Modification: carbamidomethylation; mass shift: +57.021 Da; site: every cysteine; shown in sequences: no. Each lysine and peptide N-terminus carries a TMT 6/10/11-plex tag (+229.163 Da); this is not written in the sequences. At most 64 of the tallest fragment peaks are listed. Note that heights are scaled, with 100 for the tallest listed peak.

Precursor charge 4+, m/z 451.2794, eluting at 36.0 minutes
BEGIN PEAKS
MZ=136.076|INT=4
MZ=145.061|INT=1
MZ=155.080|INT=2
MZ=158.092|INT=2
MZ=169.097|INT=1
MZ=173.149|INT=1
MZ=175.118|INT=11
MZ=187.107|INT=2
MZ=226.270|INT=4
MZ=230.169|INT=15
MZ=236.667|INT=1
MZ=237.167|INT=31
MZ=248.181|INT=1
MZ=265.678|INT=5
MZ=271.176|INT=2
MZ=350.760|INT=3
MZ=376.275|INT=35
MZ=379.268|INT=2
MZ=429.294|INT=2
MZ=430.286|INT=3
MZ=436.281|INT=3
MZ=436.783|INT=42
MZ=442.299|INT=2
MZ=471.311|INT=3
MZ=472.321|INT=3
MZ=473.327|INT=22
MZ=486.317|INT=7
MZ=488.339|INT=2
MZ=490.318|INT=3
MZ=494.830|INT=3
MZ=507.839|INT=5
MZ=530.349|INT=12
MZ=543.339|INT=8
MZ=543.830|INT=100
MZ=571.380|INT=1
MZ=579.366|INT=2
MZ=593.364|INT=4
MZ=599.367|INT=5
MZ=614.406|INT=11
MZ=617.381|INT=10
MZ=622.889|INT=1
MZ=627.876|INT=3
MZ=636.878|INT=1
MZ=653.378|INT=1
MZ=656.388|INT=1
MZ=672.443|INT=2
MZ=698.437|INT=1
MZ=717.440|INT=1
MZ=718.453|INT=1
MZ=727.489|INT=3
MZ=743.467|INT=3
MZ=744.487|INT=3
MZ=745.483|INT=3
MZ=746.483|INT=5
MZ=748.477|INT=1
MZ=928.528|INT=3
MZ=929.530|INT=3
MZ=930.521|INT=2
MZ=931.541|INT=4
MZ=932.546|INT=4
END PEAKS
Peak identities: internal SG 145.061; internal GP 155.080; internal VS-H2O 169.097; internal VS 187.107; whole tag 230.169; y2++ 237.167; y3++ 265.678; b2++ 350.760; y1+ 376.275; b3++ 379.268; b4++ 436.783; y2+ 473.327; b5++ 486.317; y3+ 530.349; b6++ 543.830; b7++ 593.364; y4-H2O+ 599.367; y4+ 617.381; b8-H2O++ 627.876; b8++ 636.878; b9-H2O++ 656.388; y5-H2O+ 698.437
Ranked matches:
1) LKGDVDVSGPK (prob. 0.99)
Modifications: only the fixed ones; Chemical formula: C72[13C]12H143N16[15N]3O23; Monoisotopic mass: 1801.0918 Da; Explained intensity: 72%; Protein: Neuroblast differentiation-associated protein AHNAK (AHNAK, Q09666); Location: 3307-3317

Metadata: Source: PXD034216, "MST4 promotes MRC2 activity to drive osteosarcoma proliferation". Sample organism: Homo sapiens. Sample conditions: strain: SaOS-2; material: osteosarcoma cells; tmt mix: MST4 overexpression and empty vector control, three replicates each. The sample was digested using trypsin. Instrument = Orbitrap Fusion; fragmentation = HCD.